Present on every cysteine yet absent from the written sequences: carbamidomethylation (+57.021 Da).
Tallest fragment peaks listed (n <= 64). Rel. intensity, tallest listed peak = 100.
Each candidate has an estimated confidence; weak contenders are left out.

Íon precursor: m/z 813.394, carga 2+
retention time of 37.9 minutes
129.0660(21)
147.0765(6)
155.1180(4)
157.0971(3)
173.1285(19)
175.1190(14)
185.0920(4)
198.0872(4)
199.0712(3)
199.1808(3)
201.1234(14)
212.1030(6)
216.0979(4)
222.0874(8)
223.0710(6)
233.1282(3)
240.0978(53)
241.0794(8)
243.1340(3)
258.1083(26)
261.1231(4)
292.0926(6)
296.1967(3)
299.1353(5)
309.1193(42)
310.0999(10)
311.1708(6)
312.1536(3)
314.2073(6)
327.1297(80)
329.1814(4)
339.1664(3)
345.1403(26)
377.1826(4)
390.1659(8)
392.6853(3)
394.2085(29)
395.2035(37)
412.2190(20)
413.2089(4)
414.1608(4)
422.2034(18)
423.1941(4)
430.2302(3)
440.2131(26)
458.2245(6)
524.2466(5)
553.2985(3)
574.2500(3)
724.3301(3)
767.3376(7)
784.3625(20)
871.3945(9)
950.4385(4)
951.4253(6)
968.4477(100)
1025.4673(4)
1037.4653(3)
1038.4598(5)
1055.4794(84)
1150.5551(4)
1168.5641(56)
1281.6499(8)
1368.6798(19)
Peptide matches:
1. EQSILSPSPYEGYR [0.99]
Formula: C72H108N18O25
Bond coverage: 10 of 13
Neutral mass: 1624.773 Da
Order not fixed by the main ion series: E1-Q2, P9-Y10, G12-Y13
Interpreted peaks:
129.0660(21) [n/a]
147.0765(6) [n/a]
155.1180(4) [n/a]
157.0971(3) [int SP-CO]
173.1285(19) [int SI-CO]
175.1190(14) [y1]
185.0920(4) [int SP]
198.0872(4) [int QS-H2O]
199.0712(3) [n/a]
199.1808(3) [n/a]
201.1234(14) [int SI]
212.1030(6) [n/a]
216.0979(4) [int QS]
222.0874(8) [n/a]
223.0710(6) [n/a]
233.1282(3) [int PY-CO]
240.0978(53) [b2-H2O]
241.0794(8) [b2-NH3]
243.1340(3) [n/a]
258.1083(26) [b2]
261.1231(4) [int PY]
292.0926(6) [n/a]
296.1967(3) [int SIL-H2O]
299.1353(5) [n/a]
309.1193(42) [n/a]
310.0999(10) [n/a]
311.1708(6) [int QSI-H2O]
312.1536(3) [n/a]
314.2073(6) [int SIL]
327.1297(80) [b3-H2O]
329.1814(4) [int QSI]
339.1664(3) [n/a]
345.1403(26) [b3]
377.1826(4) [n/a]
390.1659(8) [int PYE]
392.6853(3) [n/a]
394.2085(29) [n/a]
395.2035(37) [y3]
412.2190(20) [n/a]
413.2089(4) [n/a]
414.1608(4) [n/a]
422.2034(18) [n/a]
423.1941(4) [n/a]
430.2302(3) [a4]
440.2131(26) [b4-H2O]
458.2245(6) [b4]
524.2466(5) [y4]
553.2985(3) [b5-H2O]
574.2500(3) [int PSPYE]
724.3301(3) [n/a]
767.3376(7) [y6-NH3]
784.3625(20) [y6]
871.3945(9) [y7]
950.4385(4) [y8-H2O]
951.4253(6) [y8-NH3]
968.4477(100) [y8]
1025.4673(4) [n/a]
1037.4653(3) [y9-H2O]
1038.4598(5) [y9-NH3]
1055.4794(84) [y9]
1150.5551(4) [y10-H2O]
1168.5641(56) [y10]
1281.6499(8) [y11]
1368.6798(19) [y12]

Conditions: Recorded for this sample: run type: standard. The experiment used HCD for fragmentation. Origin: chemical peptide synthesis.